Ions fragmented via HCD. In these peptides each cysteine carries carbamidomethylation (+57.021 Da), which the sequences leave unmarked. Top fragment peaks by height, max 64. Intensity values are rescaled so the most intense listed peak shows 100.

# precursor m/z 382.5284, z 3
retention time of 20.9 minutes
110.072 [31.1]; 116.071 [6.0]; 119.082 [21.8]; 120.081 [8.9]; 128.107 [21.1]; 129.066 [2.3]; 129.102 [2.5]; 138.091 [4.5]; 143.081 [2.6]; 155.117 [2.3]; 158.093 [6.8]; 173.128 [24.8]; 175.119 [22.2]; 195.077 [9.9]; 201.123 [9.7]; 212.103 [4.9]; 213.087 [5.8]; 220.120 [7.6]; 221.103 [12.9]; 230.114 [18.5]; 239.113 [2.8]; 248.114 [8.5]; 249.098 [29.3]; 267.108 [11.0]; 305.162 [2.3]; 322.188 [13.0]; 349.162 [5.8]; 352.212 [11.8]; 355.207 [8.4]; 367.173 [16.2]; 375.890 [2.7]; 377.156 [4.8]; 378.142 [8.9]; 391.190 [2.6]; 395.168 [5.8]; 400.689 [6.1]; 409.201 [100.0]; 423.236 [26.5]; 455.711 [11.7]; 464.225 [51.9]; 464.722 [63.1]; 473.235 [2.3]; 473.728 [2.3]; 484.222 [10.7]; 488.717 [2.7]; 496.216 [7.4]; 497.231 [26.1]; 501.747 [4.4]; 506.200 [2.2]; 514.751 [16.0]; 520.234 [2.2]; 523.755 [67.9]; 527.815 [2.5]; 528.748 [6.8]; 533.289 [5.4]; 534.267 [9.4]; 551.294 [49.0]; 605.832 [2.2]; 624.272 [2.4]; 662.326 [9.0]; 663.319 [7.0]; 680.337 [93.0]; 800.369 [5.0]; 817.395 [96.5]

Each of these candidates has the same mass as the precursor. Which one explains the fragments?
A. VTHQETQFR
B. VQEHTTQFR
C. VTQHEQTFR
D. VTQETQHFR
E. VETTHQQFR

C.

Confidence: firm
Peak annotations: 409.201: y6(2+), 817.395: y6, 680.337: y5, 523.755: y8(2+), 464.722: y7-17(2+), 464.225: y7-18(2+), 551.294: y4, 110.072: immonium H, 249.098: int HE-18, 423.236: y3, 173.128: a2, 175.119: y1, 230.114: int TQ, 367.173: int TQH, 514.751: y8-18(2+), 322.188: y2, 267.108: int HE, 201.123: b2, 534.267: y4-17, 662.326: y5-18, 120.081: immonium F, 496.216: int TQHE, 158.093: y1-17, 400.689: y6-17(2+), 349.162: int TQH-18, 395.168: int QHE, 533.289: y4-18, 800.369: y6-17, 212.103: int TQ-18, 377.156: int QHE-18, 239.113: int HE-28, 305.162: y2-17, 473.235: y7(2+)